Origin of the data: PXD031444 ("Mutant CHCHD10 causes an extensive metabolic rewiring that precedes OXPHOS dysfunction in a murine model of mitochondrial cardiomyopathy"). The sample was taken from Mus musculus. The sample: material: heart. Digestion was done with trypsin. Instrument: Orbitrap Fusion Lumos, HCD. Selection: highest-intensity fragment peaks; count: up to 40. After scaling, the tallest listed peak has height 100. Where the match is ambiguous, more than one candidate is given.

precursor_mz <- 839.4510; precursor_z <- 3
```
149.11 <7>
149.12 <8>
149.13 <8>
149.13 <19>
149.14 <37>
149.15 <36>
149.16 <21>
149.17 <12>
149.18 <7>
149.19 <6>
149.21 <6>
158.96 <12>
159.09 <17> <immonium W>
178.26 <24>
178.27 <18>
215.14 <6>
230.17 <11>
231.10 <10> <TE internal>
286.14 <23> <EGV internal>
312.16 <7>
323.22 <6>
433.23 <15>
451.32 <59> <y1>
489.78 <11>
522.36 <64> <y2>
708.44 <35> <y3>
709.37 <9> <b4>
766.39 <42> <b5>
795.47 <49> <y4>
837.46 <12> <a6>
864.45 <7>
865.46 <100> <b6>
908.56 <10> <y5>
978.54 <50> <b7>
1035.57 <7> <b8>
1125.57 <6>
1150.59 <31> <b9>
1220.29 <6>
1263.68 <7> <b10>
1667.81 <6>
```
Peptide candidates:
1. [TMTpro]-STSEGVIGDLDTEISWAK[TMTpro] - confident, 99%
Modified residues: a TMTpro tag on the N-terminus and a TMTpro tag on K18
Precursor mass error: +0.3 ppm
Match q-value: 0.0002
From protein: Utrophin (Utrn, E9Q6R7)
Residues: 1571-1588
Order not fixed by the main ion series: S1-E4, D11-E13